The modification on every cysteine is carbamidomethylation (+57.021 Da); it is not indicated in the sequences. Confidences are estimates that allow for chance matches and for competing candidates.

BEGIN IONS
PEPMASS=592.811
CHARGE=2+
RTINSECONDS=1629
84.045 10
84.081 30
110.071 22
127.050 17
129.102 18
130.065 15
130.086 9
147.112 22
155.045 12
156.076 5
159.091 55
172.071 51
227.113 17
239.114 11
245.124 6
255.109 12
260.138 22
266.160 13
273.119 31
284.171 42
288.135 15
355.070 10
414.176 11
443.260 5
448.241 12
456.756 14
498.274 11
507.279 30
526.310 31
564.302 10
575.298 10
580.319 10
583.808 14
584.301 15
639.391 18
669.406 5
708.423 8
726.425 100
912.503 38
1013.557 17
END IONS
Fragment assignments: 84.081 [K-NH3 immonium], 110.071 [H immonium], 129.102 [y1-H2O], 130.086 [y1-NH3], 147.112 [y1], 155.045 [b2-NH3], 159.091 [W immonium], 172.071 [b2], 245.124 [a3], 255.109 [b3-H2O], 260.138 [int TW-CO], 266.160 [y2-H2O], 273.119 [b3], 284.171 [y2], 288.135 [int TW], 443.260 [int SLK(gg)], 448.241 [y6-NH3^2+], 456.756 [y6^2+], 498.274 [y7-H2O^2+], 507.279 [y7^2+], 526.310 [y3], 564.302 [y8^2+], 580.319 [int SLK(gg)H], 583.808 [precursor-H2O^2+], 584.301 [precursor-NH3^2+], 639.391 [y4], 726.425 [y5], 912.503 [y6], 1013.557 [y7]
Proposed sequence: GNTWSLK(gg)HK [secure, 99%]
Formula: C52H81N17O15 | Cleavages seen: 8 of 8 | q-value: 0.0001 | Protein match: Lysosomal acid lipase/cholesteryl ester hydrolase (Lipa, Q9Z0M5) | Residues: 120-128 | Protein's organism: Mus musculus | Neutral mass: 1183.607 Da

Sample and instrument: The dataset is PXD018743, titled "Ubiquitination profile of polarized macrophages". The specimen is from Mus musculus. Experimental condition: material: macrophages; treatment: lipopolysaccharide; extract: K-ε-GG ubiquitin remnant peptide enrichment. Cleaved with trypsin. MS instrument: Q Exactive | fragmentation: HCD.